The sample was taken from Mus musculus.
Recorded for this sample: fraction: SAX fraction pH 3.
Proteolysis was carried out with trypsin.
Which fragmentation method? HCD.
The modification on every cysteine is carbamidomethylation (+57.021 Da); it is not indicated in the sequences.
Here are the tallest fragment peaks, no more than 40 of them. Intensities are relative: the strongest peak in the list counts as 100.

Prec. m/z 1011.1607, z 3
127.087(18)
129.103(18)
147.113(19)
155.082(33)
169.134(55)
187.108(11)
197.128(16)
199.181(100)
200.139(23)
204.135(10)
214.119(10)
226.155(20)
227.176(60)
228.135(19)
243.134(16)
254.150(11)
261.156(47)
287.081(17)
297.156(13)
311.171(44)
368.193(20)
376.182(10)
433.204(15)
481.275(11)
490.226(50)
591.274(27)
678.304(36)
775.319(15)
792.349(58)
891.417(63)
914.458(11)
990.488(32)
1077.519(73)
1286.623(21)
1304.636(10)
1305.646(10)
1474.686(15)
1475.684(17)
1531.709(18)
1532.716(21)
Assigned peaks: 147.113 y1 +K, 204.135 y2 +G, 261.156 y3 +G, 376.182 y4 +N[Deamidated], 433.204 y5 +G, 490.226 y6 +G, 591.274 y7 +T, 678.304 y8 +S, 792.349 y9 +N, 891.417 y10 +V, 990.488 y11 +V, 1077.519 y12 +S, 1304.636 y14 +NI, 227.176 b2 +LL, 914.458 b8, 1286.623 b12, 1474.686 b14 +GM, 1531.709 b15 +G, 129.103 y1-H2O, 187.108 y2-NH3, 775.319 y9-NH3, 199.181 a2, 127.087 int GP-CO, 155.082 int GP, 169.134 int PV-CO, 197.128 int PV, 200.139 int NI-CO, 214.119 int VN, 228.135 int NI, 243.134 int LE, 254.150 int GPV, 311.171 int PVN, 368.193 int GPVN, 1305.646 y14 iso1, 1475.684 b14 iso1, 1532.716 b15 iso1
Likeliest peptide: LLEGEESRLSGDGMGPVNISVVNSTGGN[Deamidated]GGK (confidence 0.99)
Formula: C124H207N37O49S
Precursor error: +1.3 ppm
Explained intensity: 94%
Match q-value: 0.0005
Protein's organism: Mus musculus
Neutral mass: 3030.460 Da